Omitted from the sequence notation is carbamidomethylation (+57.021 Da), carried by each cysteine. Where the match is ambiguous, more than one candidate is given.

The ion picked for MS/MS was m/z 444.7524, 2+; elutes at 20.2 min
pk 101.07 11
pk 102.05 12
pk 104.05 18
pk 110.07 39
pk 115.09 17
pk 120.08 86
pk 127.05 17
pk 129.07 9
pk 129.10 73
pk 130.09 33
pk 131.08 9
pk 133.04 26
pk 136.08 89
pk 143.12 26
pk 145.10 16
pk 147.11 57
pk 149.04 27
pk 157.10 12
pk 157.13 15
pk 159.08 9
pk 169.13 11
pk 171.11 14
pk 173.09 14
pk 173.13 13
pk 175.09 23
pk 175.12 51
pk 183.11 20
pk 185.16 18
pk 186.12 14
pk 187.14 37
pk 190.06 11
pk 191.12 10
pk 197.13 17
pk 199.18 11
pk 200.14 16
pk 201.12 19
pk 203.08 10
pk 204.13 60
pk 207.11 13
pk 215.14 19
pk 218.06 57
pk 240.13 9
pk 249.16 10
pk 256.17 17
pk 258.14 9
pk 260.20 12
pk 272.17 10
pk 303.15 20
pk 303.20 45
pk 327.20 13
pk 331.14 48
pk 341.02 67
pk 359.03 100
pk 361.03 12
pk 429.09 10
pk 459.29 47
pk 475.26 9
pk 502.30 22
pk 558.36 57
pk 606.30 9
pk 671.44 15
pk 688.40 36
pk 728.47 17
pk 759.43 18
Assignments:
y1 147.11
y2 204.13
y3 303.20
y5 459.29
y6 558.36
y7 671.44
y8 728.47
b2 218.06
b3 331.14
y1-H2O 129.10
y1-NH3 130.09
y2-H2O 186.12
a1 133.04
a2 190.06
a3 303.15
VGV internal 256.17
GIVG internal 327.20
Candidate sequences:
- CGIVGVVGK [firm]
Modifications: only the fixed ones
Formula: C38H69N11O11S
Theoretical neutral mass: 887.4899 Da
Precursor mass error: +0.4 ppm
Intensity explained: 37%
Residues the ladder does not order: G5-V6

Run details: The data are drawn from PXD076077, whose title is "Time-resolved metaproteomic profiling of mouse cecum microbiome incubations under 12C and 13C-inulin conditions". enzyme=trypsin. Fragment spectra were generated by HCD and measured on Orbitrap Fusion.